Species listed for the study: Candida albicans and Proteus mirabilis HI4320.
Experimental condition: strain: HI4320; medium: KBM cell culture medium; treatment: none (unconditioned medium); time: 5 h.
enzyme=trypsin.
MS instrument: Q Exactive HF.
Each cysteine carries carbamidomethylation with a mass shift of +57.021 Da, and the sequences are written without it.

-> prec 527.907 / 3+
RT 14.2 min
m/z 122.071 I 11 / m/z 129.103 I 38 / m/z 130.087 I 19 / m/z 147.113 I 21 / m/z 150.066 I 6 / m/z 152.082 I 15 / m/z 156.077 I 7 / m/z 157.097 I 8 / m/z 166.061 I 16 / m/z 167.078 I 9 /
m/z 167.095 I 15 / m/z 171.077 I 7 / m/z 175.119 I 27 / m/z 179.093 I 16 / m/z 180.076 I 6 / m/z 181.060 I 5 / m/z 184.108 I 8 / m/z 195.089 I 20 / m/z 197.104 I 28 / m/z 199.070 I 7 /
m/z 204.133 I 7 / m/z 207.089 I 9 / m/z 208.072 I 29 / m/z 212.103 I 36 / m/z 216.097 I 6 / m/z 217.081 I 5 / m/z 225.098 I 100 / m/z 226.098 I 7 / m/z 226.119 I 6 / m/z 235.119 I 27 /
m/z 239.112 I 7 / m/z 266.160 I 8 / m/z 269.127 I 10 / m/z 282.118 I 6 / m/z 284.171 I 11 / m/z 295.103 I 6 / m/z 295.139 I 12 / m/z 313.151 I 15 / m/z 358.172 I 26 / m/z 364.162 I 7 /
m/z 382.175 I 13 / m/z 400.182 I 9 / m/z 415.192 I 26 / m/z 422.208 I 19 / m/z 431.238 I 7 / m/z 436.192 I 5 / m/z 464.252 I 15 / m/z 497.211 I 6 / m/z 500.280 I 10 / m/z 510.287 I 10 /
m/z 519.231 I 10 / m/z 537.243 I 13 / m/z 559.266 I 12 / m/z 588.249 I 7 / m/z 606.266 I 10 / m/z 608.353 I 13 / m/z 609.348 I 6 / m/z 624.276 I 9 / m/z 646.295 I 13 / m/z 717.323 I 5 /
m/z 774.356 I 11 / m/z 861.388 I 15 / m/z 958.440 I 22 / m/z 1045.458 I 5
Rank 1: SHPNTSPSGASHGSMK
Probability: 0.99
Calculated mass: 1580.7002 Da
Bonds covered: 10 of 15
Protein's organism: Proteus mirabilis
Observed mass: 1580.699 Da
Residues the ladder does not order: S1-H2, P3-N4, G9-A10, G13-M15
Identified fragments: 225.098 b2, 129.103 y1-18, 197.104 a2, 958.440 y10, 147.113 y1, 422.208 y4, 130.087 y1-17, 861.388 y9, 313.151 internal PNT, 646.295 y6, 537.243 b5, 559.266 y5, 295.139 internal PNT-18, 774.356 y8, 269.127 b5(2+), 519.231 b5-18, 606.266 b6-18, 207.089 b2-18, 400.182 internal PNTS, 624.276 b6, 216.097 internal SGA, 282.118 internal SHG, 436.192 b4